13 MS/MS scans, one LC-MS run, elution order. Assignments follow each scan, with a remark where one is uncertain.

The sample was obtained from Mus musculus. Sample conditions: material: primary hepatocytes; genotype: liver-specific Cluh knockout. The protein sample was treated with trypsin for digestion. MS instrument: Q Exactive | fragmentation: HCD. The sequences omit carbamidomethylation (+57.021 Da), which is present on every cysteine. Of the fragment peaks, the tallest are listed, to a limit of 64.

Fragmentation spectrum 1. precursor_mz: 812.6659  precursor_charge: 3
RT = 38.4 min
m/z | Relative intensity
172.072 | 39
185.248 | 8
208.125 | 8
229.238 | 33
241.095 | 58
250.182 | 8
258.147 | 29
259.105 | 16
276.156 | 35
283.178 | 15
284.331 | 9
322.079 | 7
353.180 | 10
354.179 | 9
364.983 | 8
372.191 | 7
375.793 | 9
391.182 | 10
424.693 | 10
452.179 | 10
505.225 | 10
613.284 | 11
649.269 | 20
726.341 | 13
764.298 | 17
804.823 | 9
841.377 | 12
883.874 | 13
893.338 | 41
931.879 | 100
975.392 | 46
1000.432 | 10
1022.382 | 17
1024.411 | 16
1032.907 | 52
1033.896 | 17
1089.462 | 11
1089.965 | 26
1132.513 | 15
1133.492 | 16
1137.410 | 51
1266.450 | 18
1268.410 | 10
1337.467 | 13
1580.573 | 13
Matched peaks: 172.072 [b(2)] | 241.095 [b(3)-H2O] | 258.147 [y(2)-H2O] | 259.105 [b(3)] | 276.156 [y(2)] | 283.178 [int(PGK)] | 354.179 [b(4)-H2O] | 372.191 [b(4)] | 391.182 [y(3)] | 649.269 [y(5)] | 764.298 [y(6)] | 893.338 [y(7)] | 931.879 [y(16)++] | 975.392 [y(17)++] | 1022.382 [y(8)] | 1032.907 [y(18)++] | 1137.410 [y(9)] | 1266.450 [y(10)] | 1580.573 [y(13)]
Candidate peptides:
#1 NGSLDSPGKQDAEDEEDEEDEK (confident, 99%)
Formula: C95H146N26O49
Bonds covered: 14 of 21
Protein match: Nuclear migration protein nudC (Nudc, O35685)
Position in protein: 134-155
Residues whose order the peaks leave open: N1-G2, P7-K9, Q10-A12, E21-K22

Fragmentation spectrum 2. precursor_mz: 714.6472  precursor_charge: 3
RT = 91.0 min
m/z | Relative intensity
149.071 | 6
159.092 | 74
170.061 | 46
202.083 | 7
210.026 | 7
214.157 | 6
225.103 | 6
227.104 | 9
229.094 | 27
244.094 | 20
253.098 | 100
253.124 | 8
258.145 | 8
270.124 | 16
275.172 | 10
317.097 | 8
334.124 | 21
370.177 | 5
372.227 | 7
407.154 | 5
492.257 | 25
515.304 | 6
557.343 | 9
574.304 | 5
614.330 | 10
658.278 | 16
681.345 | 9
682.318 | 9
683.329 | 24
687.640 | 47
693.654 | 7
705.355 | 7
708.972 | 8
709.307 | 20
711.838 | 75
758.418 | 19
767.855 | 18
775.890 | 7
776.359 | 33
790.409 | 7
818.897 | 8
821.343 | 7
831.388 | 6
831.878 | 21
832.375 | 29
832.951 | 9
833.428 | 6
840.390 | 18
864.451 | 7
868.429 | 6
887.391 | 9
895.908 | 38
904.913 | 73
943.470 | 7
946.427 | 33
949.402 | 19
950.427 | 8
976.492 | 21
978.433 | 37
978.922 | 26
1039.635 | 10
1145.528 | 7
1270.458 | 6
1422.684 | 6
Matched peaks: 159.092 [Imm-W] | 227.104 [int(PE)] | 258.145 [y(2)-NH3] | 270.124 [b(2)-CH4SO] | 275.172 [y(2)] | 334.124 [b(2)] | 683.329 [y(10)++] | 708.972 [p-NH3+++] | 711.838 [y(11)++] | 767.855 [y(12)-NH3++] | 776.359 [y(12)++] | 790.409 [y(6)] | 831.388 [y(13)-H2O++] | 831.878 [y(13)-NH3++] | 832.375 [y(13)-NH3++ isotope] | 840.390 [y(13)++] | 895.908 [y(14)-H2O++] | 904.913 [y(14)++] | 946.427 [y(15)-CH4SO++] | 976.492 [y(7)] | 978.433 [y(15)++] | 1422.684 [y(11)]
Candidate peptides:
#1 WM(+15.99)EQEGPEYWERETQK (confident, 99%)
Formula: C94H132N24O32S
Bonds covered: 9 of 15
Residues whose order the peaks leave open: P7-Y9, E11-T14, Q15-K16

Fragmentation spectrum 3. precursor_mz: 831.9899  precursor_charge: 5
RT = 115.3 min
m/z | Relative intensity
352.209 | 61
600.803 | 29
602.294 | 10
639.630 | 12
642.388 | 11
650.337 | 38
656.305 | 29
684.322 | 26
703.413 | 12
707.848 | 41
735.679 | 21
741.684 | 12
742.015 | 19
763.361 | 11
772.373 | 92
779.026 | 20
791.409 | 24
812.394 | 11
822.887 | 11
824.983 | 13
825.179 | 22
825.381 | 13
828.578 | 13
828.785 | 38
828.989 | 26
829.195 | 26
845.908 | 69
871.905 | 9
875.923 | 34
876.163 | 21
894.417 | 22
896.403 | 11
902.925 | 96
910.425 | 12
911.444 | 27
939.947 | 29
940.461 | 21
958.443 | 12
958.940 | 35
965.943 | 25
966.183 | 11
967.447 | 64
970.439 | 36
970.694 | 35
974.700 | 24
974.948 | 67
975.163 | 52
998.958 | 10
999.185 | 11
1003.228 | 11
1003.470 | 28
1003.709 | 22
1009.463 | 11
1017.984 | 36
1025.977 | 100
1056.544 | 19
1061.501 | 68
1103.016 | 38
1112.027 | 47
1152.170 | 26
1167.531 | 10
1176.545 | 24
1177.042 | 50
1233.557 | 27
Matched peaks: 352.209 [y(6)++] | 600.803 [y(11)++] | 602.294 [y(16)+++] | 650.337 [y(12)++] | 656.305 [b(5)] | 684.322 [b(19)+++] | 703.413 [y(6)] | 707.848 [y(13)++] | 741.684 [b(21)+++] | 742.015 [b(21)+++ isotope] | 763.361 [y(14)-H2O++] | 772.373 [y(14)++] | 779.026 [y(22)+++] | 828.578 [p-NH3^5] | 828.785 [p-NH3^5 isotope] | 828.989 [p-NH3^5 2nd isotope] | 829.195 [p-NH3^5 3rd isotope] | 845.908 [y(15)++] | 875.923 [b(15)++] | 894.417 [y(16)-NH3++] | 902.925 [y(16)++] | 911.444 [b(16)++] | 939.947 [b(17)++] | 958.443 [y(17)-H2O++] | 958.940 [y(17)-NH3++] | 967.447 [y(17)++] | 1009.463 [y(18)-NH3++] | 1017.984 [y(18)++] | 1025.977 [b(19)++] | 1061.501 [b(20)++] | 1103.016 [b(21)-H2O++] | 1112.027 [b(21)++] | 1167.531 [y(33)+++] | 1176.545 [b(22)++] | 1177.042 [b(22)++ isotope] | 1233.557 [b(23)++]
Candidate peptides:
#1 FLEEHPGGEEVLREQAGGDATENFEDVGHSTDARELSK (fairly confident, 90%)
Formula: C175H267N51O67
Bonds covered: 14 of 37
Protein match: Cytochrome b5 (Cyb5a, P56395)
Position in protein: 40-77
Residues whose order the peaks leave open: F1-H5, P6-Q15, G18-D19, G28-D32, A33-K38

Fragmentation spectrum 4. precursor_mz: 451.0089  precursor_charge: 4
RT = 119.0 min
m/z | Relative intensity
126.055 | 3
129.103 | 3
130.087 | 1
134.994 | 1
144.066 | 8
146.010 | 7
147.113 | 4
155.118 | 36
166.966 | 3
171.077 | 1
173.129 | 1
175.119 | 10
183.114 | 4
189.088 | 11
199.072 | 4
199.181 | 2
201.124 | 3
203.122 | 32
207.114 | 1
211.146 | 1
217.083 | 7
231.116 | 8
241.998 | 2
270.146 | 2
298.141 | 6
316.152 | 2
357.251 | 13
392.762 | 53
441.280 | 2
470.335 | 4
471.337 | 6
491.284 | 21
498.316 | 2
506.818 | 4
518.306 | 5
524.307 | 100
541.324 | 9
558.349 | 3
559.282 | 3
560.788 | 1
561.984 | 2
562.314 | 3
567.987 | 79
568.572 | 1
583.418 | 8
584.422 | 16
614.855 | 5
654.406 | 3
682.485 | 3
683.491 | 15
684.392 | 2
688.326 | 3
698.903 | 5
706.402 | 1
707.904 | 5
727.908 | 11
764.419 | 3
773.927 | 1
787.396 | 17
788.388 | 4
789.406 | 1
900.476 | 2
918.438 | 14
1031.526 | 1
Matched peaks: 175.119 [y(1)] | 203.122 [a(2)] | 231.116 [b(2)] | 392.762 [y(6)++] | 491.284 [y(12)+++] | 506.818 [y(8)++] | 524.307 [y(13)+++] | 541.324 [y(4)-NH3] | 558.349 [y(4)] | 567.987 [y(14)+++] | 614.855 [y(10)++] | 654.406 [y(5)-NH3] | 684.392 [y(11)-NH3++] | 727.908 [y(12)-NH3++]
Candidate peptides:
#1 VMVSRSEIDLLNIRR (confident, 99%)
Formula: C76H137N25O23S
Bonds covered: 8 of 14
Protein match: Annexin A6 (Anxa6, P14824)
Position in protein: 625-639
Residues whose order the peaks leave open: S4-R5, S6-E7, I8-D9, N12-R14
Looks chimeric with: DTVILPIK/2 at m/z 449.78, with 147.113 [y(1)] | 217.083 [b(2)] | 316.152 [b(3)] | 357.251 [y(3)] | 470.335 [y(4)] | 583.418 [y(5)] | 682.485 [y(6)]

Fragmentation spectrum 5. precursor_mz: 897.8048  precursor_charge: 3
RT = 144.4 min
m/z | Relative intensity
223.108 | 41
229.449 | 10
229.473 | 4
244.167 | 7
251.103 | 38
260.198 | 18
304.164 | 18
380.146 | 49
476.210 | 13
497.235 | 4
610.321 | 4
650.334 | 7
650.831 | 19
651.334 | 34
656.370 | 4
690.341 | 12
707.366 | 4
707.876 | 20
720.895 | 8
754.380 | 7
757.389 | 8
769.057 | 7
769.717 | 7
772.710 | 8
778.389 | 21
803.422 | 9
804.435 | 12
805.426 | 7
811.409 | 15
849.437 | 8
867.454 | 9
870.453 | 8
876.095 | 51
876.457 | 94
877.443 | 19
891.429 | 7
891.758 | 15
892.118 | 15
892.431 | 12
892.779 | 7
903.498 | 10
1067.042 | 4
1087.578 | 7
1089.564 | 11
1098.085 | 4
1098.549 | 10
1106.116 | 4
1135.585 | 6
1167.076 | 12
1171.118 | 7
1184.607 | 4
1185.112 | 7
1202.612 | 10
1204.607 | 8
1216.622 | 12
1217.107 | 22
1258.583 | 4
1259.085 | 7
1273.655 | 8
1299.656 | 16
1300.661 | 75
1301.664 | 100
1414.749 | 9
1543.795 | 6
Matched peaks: 260.198 [y(2)] | 656.370 [y(12)++] | 720.895 [y(13)++] | 891.429 [b(16)++] | 892.118 [p-NH3+++] | 1098.549 [b(20)++] | 1106.116 [y(20)++] | 1167.076 [b(21)++] | 1216.622 [b(22)++]
Candidate peptides:
#1 M(+15.99)GFEPLAYRGLETGSREVVSHVIK (fairly confident, 90%)
Formula: C119H191N33O36S
Bonds covered: 7 of 23
Protein match: 4-hydroxyphenylpyruvate dioxygenase (Hpd, P49429)
Position in protein: 40-63
Residues whose order the peaks leave open: M1-E4, P5-L11, T13-R16, E17-S20, I23-K24

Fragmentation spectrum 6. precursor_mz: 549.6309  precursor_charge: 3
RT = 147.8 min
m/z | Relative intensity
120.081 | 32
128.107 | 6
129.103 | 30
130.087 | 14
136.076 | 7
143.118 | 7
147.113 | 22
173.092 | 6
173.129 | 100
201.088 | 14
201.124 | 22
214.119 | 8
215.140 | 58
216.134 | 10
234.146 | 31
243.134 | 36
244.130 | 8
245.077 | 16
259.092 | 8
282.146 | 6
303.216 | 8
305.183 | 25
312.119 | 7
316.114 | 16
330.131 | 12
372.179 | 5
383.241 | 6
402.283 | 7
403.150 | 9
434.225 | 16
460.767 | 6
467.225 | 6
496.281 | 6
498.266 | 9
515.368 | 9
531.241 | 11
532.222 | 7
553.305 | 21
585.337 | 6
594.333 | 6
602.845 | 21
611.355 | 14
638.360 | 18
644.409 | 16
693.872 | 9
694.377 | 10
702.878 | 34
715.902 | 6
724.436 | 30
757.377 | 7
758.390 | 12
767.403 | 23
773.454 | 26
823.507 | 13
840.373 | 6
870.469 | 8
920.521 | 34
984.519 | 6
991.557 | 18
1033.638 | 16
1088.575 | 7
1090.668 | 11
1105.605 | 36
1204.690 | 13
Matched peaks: 120.081 [Imm-F] | 129.103 [y(1)-H2O] | 130.087 [y(1)-NH3] | 147.113 [y(1)] | 173.092 [int(EA-CO)] | 201.088 [int(EA)] | 214.119 [int(VN)] | 215.140 [a(2)] | 243.134 [b(2)] | 259.092 [int(EE)] | 303.216 [y(2)] | 312.119 [int(EEA-H2O)] | 330.131 [int(EEA)] | 372.179 [b(3)] | 402.283 [y(3)] | 460.767 [y(7)++] | 496.281 [y(8)++] | 515.368 [y(4)] | 553.305 [y(9)++] | 594.333 [y(10)-NH3++] | 602.845 [y(10)++] | 638.360 [y(11)++] | 644.409 [y(5)] | 693.872 [y(12)-H2O++] | 694.377 [y(12)-H2O++ isotope] | 702.878 [y(12)++] | 758.390 [y(13)-H2O++] | 767.403 [y(13)++] | 773.454 [y(6)] | 920.521 [y(7)] | 991.557 [y(8)] | 1088.575 [y(9)-NH3] | 1105.605 [y(9)]
Candidate peptides:
#1 IEEAVNAFEELVRK (confident, 99%)
Formula: C73H119N19O24
Bonds covered: 13 of 13
Protein match: Aspartyl/asparaginyl beta-hydroxylase (Asph, Q8BSY0)
Position in protein: 340-353
Residues whose order the peaks leave open: none
Looks chimeric with: TVSGVNGPLVILDHVK/3 at m/z 549.99, with 201.124 [b(2)] | 383.241 [y(3)] | 498.266 [y(4)] | 611.355 [y(5)] | 724.436 [y(6)] | 823.507 [y(7)] | 1033.638 [y(9)] | 1090.668 [y(10)]

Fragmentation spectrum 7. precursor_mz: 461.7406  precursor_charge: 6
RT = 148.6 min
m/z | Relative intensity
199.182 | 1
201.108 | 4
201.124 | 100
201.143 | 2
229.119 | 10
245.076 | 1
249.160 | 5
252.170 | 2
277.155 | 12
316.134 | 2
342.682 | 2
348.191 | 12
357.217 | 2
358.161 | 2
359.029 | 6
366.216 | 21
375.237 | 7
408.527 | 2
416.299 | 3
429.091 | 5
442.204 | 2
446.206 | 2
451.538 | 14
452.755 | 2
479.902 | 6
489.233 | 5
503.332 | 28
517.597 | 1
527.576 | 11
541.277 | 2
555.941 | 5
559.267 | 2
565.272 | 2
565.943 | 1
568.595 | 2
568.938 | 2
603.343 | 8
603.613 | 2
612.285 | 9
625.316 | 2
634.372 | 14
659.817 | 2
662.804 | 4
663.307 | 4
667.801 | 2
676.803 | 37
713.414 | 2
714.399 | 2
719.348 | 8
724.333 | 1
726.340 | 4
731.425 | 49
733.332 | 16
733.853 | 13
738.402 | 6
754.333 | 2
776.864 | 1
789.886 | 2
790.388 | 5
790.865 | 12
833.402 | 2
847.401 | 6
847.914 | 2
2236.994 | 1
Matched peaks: 201.124 [a(2)] | 229.119 [b(2)] | 245.076 [int(DE)] | 252.170 [y(4)++] | 316.134 [int(PMS)] | 358.161 [int(DEI)] | 366.216 [y(6)++] | 416.299 [y(3)] | 503.332 [y(4)] | 603.613 [b(16)+++] | 634.372 [y(5)] | 713.414 [y(6)-H2O] | 714.399 [y(6)-NH3] | 731.425 [y(6)]
Candidate peptides:
#1 DLDIFDRVGHSTAHDEIIPMSIRK (fairly confident, 90%)
Formula: C120H193N35O38S
Bonds covered: 6 of 23
Protein match: Malectin (Mlec, Q6ZQI3)
Position in protein: 151-174
Residues whose order the peaks leave open: D1-L2, D3-E16, I22-K24

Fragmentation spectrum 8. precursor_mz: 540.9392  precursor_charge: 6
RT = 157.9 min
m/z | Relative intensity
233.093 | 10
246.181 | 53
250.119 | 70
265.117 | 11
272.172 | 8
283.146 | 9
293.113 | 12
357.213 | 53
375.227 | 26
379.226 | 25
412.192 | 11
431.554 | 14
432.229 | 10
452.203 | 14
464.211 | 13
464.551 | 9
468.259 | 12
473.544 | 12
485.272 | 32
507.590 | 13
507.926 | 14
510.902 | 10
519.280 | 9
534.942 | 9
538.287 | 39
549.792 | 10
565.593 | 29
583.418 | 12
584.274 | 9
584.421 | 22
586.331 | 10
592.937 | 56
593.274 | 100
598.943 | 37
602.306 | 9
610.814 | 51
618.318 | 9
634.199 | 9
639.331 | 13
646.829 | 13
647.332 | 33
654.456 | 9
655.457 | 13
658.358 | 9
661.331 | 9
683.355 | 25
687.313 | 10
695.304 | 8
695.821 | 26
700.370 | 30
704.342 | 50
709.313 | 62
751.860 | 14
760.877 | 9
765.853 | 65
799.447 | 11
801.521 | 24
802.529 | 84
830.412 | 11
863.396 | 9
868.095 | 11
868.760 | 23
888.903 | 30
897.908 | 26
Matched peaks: 246.181 [y(2)] | 357.213 [y(3)-H2O] | 375.227 [y(3)] | 452.203 [b(7)++] | 468.259 [int(VRPD)] | 510.902 [b(12)+++] | 538.287 [y(4)] | 598.943 [b(14)+++] | 602.306 [y(10)-NH3++] | 610.814 [y(10)++] | 639.331 [y(5)] | 658.358 [y(11)-H2O++] | 709.313 [b(11)++] | 765.853 [b(12)++] | 868.095 [b(21)+++] | 888.903 [b(14)-H2O++] | 897.908 [b(14)++]
Candidate peptides:
#1 DIRCKDDEFTHLYTLIVRPDNTYEVK (fairly confident, 90%)
Formula: C143H222N38O46S
Bonds covered: 9 of 25
Protein match: Calreticulin (Calr, P14211)
Position in protein: 160-185
Residues whose order the peaks leave open: D1-D7, E8-H11, Y13-T14, V17-N21, V25-K26

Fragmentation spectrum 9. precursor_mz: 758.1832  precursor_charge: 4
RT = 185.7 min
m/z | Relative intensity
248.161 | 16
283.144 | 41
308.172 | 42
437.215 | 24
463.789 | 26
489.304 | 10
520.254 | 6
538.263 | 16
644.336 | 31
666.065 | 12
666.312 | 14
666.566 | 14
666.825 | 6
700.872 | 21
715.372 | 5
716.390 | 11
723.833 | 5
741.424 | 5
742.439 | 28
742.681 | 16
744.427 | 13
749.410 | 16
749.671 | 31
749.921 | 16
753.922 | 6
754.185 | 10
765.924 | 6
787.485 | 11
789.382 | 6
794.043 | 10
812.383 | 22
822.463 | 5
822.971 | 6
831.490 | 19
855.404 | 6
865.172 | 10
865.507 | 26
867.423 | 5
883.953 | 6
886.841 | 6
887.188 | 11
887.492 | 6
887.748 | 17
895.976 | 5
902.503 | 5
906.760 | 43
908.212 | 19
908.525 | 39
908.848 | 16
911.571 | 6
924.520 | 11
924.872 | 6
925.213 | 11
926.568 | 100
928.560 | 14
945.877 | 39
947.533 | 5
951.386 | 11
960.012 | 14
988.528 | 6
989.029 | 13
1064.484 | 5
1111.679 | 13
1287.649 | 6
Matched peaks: 248.161 [y(2)] | 308.172 [b(3)] | 437.215 [b(4)] | 463.789 [y(9)++] | 489.304 [y(4)] | 520.254 [b(5)-H2O] | 538.263 [b(5)] | 716.390 [b(12)++] | 741.424 [y(15)-H2O++] | 753.922 [p-NH3++++] | 765.924 [b(13)++] | 822.463 [b(14)++] | 822.971 [b(14)++ isotope] | 831.490 [y(23)+++] | 865.172 [y(24)+++] | 865.507 [y(24)+++ isotope] | 895.976 [b(15)++] | 926.568 [y(9)] | 945.877 [y(26)+++] | 960.012 [b(17)++] | 988.528 [b(18)++] | 989.029 [b(18)++ isotope] | 1111.679 [y(11)]
Candidate peptides:
#1 GHLETPIWIERVVIM(+15.99)GAGKPAAVVLQTK (fairly confident, 90%)
Formula: C138H229N37O37S
Bonds covered: 13 of 27
Protein match: Neutral alpha-glucosidase AB (Ganab, Q8BHN3)
Position in protein: 881-908
Residues whose order the peaks leave open: G1-H2, P6-V12, G16-A17, P20-V24, L25-Q26, T27-K28

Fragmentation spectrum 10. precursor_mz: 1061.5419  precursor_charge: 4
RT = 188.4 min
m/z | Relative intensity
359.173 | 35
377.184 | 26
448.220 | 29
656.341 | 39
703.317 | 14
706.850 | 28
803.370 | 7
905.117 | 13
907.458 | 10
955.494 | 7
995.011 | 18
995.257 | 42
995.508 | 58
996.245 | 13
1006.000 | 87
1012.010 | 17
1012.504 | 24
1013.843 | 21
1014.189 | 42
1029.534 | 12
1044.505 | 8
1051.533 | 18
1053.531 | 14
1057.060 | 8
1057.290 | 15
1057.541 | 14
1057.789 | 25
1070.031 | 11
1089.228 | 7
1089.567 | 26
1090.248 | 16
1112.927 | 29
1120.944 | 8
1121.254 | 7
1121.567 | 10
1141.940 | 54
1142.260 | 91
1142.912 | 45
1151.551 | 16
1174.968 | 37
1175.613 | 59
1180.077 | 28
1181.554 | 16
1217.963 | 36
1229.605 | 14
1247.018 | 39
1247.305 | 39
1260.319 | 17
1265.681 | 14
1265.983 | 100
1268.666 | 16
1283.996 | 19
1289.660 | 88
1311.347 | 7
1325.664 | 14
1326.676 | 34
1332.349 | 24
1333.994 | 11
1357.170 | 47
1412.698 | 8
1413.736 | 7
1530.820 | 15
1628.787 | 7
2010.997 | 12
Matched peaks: 359.173 [b(3)-H2O] | 377.184 [b(3)] | 448.220 [b(4)] | 703.317 [b(7)-H2O] | 706.850 [y(12)++] | 803.370 [b(8)-NH3] | 905.117 [y(25)+++] | 1006.000 [y(18)++] | 1013.843 [y(28)+++] | 1051.533 [y(29)+++] | 1057.290 [p-NH3++++] | 1057.541 [p-NH3++++ isotope] | 1057.789 [p-NH3++++ 2nd isotope] | 1070.031 [y(19)++] | 1089.228 [y(30)+++] | 1089.567 [y(30)+++ isotope] | 1112.927 [y(31)+++] | 1141.940 [y(32)+++] | 1151.551 [y(20)++] | 1174.968 [y(33)+++] | 1180.077 [y(21)++] | 1217.963 [y(34)+++] | 1229.605 [y(22)++] | 1265.983 [y(36)+++] | 1289.660 [y(37)+++] | 1332.349 [y(38)+++] | 1357.170 [y(25)++] | 1412.698 [y(12)] | 1530.820 [b(15)] | 1628.787 [y(14)] | 2010.997 [y(18)]
Candidate peptides:
#1 FTQAGSEVSALLGRIPSAVGYQPTLATDMGTM(+15.99)QERITTTK (tentative, 55%)
#2 FTQAGSEVSALLGRIPSAVGYQPTLATDM(+15.99)GTMQERITTTK (doubtful, 35%)
Same sequence; the site is what is uncertain.
Protein match: ATP synthase F(1) complex catalytic subunit beta, mitochondrial (Atp5f1b, P56480)
Position in protein: 311-350

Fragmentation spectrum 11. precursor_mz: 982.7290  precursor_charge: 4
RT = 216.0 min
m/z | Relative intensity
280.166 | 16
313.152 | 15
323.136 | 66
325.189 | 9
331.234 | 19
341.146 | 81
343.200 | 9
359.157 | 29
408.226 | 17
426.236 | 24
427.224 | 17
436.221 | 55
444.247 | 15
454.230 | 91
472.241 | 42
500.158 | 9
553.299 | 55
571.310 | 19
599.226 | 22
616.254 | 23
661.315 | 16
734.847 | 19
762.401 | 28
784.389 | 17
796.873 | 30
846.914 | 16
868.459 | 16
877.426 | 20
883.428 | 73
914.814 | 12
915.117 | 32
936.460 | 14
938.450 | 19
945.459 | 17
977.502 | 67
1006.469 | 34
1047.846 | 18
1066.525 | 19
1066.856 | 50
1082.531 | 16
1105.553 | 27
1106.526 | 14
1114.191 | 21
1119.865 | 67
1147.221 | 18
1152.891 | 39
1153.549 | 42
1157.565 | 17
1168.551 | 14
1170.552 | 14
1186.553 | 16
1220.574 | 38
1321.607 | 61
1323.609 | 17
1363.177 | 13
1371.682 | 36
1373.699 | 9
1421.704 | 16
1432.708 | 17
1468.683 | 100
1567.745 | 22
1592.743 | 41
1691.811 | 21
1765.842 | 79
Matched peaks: 325.189 [int(QVP)] | 331.234 [y(3)] | 341.146 [b(4)-H2O] | 343.200 [int(GATL)] | 359.157 [b(4)] | 426.236 [int(QPTV)] | 444.247 [a(5)] | 454.230 [b(5)-H2O] | 472.241 [b(5)] | 553.299 [b(6)-H2O] | 571.310 [b(6)] | 661.315 [y(11)++] | 734.847 [y(12)++] | 762.401 [y(6)] | 784.389 [y(13)++] | 877.426 [y(7)] | 883.428 [y(15)++] | 938.450 [y(16)-H2O++] | 1006.469 [y(8)] | 1066.525 [y(28)+++] | 1066.856 [y(28)+++ isotope] | 1105.553 [y(9)] | 1119.865 [y(29)+++] | 1152.891 [y(30)+++] | 1168.551 [b(12)-H2O] | 1186.553 [b(12)] | 1220.574 [y(10)] | 1321.607 [y(11)] | 1363.177 [y(23)-NH3++] | 1371.682 [y(23)++] | 1421.704 [b(14)-H2O] | 1468.683 [y(12)] | 1567.745 [y(13)] | 1765.842 [y(15)]
Candidate peptides:
#1 EGATLVCGGNQVPRPGFFFQPTVFTDVEDHMYIAK (fairly confident, 90%)
Formula: C178H263N45O52S2
Bonds covered: 15 of 34
Protein match: Cytosolic 10-formyltetrahydrofolate dehydrogenase (Aldh1l1, Q8R0Y6)
Position in protein: 768-802
Residues whose order the peaks leave open: E1-T4, G8-V12, P13-Q20, P21-T22, H30-Y32, I33-K35

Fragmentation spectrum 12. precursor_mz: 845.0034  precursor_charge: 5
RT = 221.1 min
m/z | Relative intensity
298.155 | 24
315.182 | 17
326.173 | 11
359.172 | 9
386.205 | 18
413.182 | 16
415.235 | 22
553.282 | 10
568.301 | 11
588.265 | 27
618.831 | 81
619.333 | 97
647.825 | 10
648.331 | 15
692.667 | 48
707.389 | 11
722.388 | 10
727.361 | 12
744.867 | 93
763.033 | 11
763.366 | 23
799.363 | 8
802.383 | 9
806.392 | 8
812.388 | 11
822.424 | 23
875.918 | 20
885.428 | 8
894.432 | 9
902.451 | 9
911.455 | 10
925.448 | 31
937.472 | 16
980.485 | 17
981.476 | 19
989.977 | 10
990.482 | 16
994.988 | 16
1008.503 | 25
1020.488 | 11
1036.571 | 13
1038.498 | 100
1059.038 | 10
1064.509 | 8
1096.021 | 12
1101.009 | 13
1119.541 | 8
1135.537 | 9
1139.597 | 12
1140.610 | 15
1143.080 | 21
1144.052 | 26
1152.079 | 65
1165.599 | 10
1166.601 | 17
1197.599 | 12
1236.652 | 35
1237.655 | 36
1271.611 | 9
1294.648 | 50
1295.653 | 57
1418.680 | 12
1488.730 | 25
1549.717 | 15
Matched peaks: 326.173 [int(PEV)] | 359.172 [int(FPN)] | 386.205 [b(4)] | 588.265 [int(PEVFD)] | 692.667 [y(18)+++] | 707.389 [y(6)] | 727.361 [b(14)-NH3++] | 744.867 [y(13)++] | 763.033 [y(20)+++] | 763.366 [y(20)+++ isotope] | 802.383 [y(14)++] | 822.424 [y(7)] | 875.918 [y(15)++] | 885.428 [b(17)-H2O++] | 894.432 [b(17)++] | 925.448 [y(16)++] | 989.977 [y(17)++] | 990.482 [y(17)++ isotope] | 1038.498 [y(18)++] | 1064.509 [b(20)-H2O++] | 1135.537 [y(20)-NH3++] | 1144.052 [y(20)++] | 1197.599 [y(10)] | 1488.730 [y(13)] | 1549.717 [y(27)-H2O++]
Candidate peptides:
#1 GTQVMTSLTSVLHDSTEFPNPEVFDPGHFLDDNGNFKK (fairly confident, 90%)
Formula: C187H278N48O62S
Bonds covered: 12 of 37
Residues whose order the peaks leave open: G1-V4, M5-E17, P19-N20, P26-H28, F29-D31, N33-K38
Looks chimeric with: WKPWEPLVEEPPANQWKWPI/3 at m/z 844.10, with 315.182 [b(2)] | 415.235 [y(3)] | 1036.571 [b(8)] | 1139.597 [y(9)] | 1236.652 [y(10)] | 1294.648 [b(10)]

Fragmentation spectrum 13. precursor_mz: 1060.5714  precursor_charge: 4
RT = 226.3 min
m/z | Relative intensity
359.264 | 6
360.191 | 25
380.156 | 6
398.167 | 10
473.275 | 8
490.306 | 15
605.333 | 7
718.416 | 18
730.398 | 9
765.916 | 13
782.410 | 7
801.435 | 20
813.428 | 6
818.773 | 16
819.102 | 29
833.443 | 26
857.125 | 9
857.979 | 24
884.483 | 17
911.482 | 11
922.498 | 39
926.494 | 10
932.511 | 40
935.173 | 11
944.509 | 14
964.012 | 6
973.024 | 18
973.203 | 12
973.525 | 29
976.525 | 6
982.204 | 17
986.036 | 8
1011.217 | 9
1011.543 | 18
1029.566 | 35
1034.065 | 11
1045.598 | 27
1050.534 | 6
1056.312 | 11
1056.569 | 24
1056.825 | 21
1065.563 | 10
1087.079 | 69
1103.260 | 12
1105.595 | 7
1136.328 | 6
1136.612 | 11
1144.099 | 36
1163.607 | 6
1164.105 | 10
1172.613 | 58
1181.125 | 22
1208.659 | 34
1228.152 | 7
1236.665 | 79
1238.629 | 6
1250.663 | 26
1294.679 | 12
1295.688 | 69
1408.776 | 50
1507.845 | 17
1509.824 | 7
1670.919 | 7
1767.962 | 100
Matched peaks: 359.264 [y(3)] | 360.191 [int(PYV)] | 473.275 [y(4)-NH3] | 490.306 [y(4)] | 605.333 [y(5)] | 718.416 [y(6)] | 730.398 [b(12)++] | 765.916 [b(13)++] | 801.435 [b(14)++] | 833.443 [y(7)] | 857.125 [b(23)+++] | 857.979 [b(15)++] | 884.483 [y(15)++] | 911.482 [b(24)+++] | 922.498 [b(16)++] | 926.494 [b(8)] | 932.511 [y(8)] | 944.509 [b(25)+++] | 964.012 [b(17)-H2O++] | 973.024 [b(17)++] | 973.525 [b(17)++ isotope] | 982.204 [b(26)+++] | 1011.217 [b(27)+++] | 1011.543 [b(27)+++ isotope] | 1029.566 [b(18)++] | 1034.065 [y(18)++] | 1045.598 [y(9)] | 1056.312 [p-NH3++++] | 1056.569 [p-NH3++++ isotope] | 1056.825 [p-NH3++++ 2nd isotope] | 1065.563 [b(28)+++] | 1087.079 [b(19)++] | 1103.260 [b(29)+++] | 1144.099 [b(20)++] | 1163.607 [b(21)-H2O++] | 1164.105 [b(21)-NH3++] | 1172.613 [b(21)++] | 1208.659 [y(10)] | 1228.152 [b(22)-NH3++] | 1236.665 [b(22)++] | 1250.663 [b(33)+++] | 1295.688 [y(11)] | 1408.776 [y(12)] | 1507.845 [y(13)] | 1670.919 [y(14)] | 1767.962 [y(15)]
Candidate peptides:
#1 LADLIERDRTYLAALETLDNGKPYVISYLVDLDMVLK (confident, 99%)
Formula: C192H312N46O59S
Bonds covered: 24 of 36
Protein match: Aldehyde dehydrogenase, mitochondrial (Aldh2, P47738)
Position in protein: 110-146
Residues whose order the peaks leave open: L1-D8, R9-L12, V35-K37